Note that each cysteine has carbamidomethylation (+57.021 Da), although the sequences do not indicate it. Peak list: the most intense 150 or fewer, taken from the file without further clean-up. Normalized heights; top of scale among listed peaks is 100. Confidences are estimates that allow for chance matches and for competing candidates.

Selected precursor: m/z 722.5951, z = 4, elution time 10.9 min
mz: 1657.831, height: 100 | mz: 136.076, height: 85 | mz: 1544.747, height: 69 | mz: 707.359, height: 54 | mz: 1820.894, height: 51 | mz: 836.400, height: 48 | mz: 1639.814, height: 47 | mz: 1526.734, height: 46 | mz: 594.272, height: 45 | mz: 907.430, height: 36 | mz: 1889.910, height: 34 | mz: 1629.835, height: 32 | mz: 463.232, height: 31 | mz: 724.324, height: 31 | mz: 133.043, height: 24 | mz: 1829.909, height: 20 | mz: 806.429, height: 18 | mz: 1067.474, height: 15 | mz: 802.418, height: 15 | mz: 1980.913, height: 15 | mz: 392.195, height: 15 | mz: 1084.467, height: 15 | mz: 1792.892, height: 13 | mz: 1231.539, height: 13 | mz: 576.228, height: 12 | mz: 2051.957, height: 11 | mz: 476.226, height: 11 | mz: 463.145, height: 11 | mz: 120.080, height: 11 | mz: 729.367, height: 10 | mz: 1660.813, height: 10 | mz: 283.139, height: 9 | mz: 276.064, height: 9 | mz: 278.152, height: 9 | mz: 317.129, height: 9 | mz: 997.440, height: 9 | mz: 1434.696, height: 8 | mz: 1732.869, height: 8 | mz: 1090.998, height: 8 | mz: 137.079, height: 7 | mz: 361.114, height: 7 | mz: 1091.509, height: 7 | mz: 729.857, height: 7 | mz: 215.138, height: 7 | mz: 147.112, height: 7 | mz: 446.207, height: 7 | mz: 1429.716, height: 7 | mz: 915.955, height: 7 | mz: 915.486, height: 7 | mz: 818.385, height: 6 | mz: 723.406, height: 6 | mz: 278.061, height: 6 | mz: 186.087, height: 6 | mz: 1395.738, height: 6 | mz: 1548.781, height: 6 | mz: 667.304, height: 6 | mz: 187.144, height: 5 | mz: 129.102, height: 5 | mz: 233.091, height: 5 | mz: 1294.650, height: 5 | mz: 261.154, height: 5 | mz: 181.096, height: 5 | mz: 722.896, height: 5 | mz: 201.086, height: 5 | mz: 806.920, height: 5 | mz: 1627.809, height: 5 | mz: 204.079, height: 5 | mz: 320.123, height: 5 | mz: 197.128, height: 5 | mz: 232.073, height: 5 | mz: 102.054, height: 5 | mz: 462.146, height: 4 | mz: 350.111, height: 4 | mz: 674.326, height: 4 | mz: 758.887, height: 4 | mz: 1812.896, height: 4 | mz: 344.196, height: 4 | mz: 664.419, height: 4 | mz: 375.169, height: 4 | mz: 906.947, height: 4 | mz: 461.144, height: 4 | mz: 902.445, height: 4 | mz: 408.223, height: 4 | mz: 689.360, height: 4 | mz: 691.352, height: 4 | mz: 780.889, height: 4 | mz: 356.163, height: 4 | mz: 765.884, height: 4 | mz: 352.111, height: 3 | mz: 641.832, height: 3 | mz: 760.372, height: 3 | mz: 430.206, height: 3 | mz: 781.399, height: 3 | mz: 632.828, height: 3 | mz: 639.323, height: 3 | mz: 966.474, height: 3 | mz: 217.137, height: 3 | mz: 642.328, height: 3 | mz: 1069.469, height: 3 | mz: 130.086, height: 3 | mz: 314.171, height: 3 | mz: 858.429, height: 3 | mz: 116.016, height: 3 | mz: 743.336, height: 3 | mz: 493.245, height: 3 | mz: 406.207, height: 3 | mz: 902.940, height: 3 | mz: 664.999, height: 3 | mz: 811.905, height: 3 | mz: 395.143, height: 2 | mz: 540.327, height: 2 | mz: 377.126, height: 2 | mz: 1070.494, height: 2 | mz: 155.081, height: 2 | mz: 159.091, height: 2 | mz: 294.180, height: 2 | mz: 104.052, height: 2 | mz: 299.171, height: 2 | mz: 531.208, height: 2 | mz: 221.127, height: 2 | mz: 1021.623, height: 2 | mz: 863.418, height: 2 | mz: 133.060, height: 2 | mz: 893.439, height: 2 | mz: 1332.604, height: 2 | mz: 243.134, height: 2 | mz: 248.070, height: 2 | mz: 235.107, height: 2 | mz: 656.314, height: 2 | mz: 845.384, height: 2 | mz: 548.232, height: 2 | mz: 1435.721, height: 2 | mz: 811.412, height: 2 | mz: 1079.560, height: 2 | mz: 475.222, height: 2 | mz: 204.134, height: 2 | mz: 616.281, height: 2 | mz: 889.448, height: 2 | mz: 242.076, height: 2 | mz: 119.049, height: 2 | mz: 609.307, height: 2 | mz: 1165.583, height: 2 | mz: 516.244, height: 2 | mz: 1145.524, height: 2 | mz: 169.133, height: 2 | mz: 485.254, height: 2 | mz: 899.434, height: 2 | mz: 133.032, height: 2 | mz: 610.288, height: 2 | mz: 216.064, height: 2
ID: FDGRPTKPPPNSYSLYCAELMANMK
Match confidence: 0.99
Also possible: n/a
Mods: only the fixed ones; Chemical formula: C127H195N33O38S3; Precursor mass error: +0.3 ppm; Cleavages seen: 17 of 24; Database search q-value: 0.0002; Measured neutral mass: 2886.351 Da
Fragment matches:
| m/z | ion |
|---|---|
| 147.112 | y(1) |
| 278.152 | y(2) |
| 392.195 | y(3) |
| 463.232 | y(4) |
| 594.272 | y(5) |
| 707.359 | y(6) |
| 836.400 | y(7) |
| 907.430 | y(8) |
| 1067.474 | y(9) |
| 320.123 | b(3) |
| 476.226 | b(4) |
| 674.326 | b(6) |
| 802.418 | b(7) |
| 1294.650 | b(12) |
| 729.367 | b(13)^2+ |
| 1544.747 | b(14) |
| 1657.831 | b(15) |
| 1820.894 | b(16) |
| 1980.913 | b(17) |
| 2051.957 | b(18) |
| 1090.998 | b(19)^2+ |
| 129.102 | y(1)-18 |
| 130.086 | y(1)-17 |
| 375.169 | y(3)-17 |
| 446.207 | y(4)-17 |
| 818.385 | y(7)-18 |
| 656.314 | b(6)-18 |
| 1526.734 | b(14)-18 |
| 1639.814 | b(15)-18 |
| 902.445 | b(16)-17^2+ |
| 235.107 | a(2) |
| 1629.835 | a(15) |
| 1792.892 | a(16) |
| 186.087 | AN internal |
| 201.086 | AE internal |
| 204.079 | CA-28 internal |
| 215.138 | EL-28 internal |
| 232.073 | CA internal |
| 243.134 | EL internal |
| 314.171 | AEL internal |
| 317.129 | MAN internal |
| 361.114 | CAE internal |
| 406.207 | PPPN internal |
| 102.054 | immonium E |
| 104.052 | immonium M |
| 120.080 | immonium F |
| 133.043 | immonium C(cam) |
| 136.076 | immonium Y |
| 137.079 | immonium Y isotope |
| 902.940 | b(16)-17^2+ isotope |
| 1091.509 | b(19)^2+ isotope |

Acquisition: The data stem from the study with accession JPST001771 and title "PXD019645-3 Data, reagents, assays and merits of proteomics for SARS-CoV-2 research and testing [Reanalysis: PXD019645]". Sample details: material: cells. Digest: trypsin. MS instrument: Orbitrap Fusion Lumos.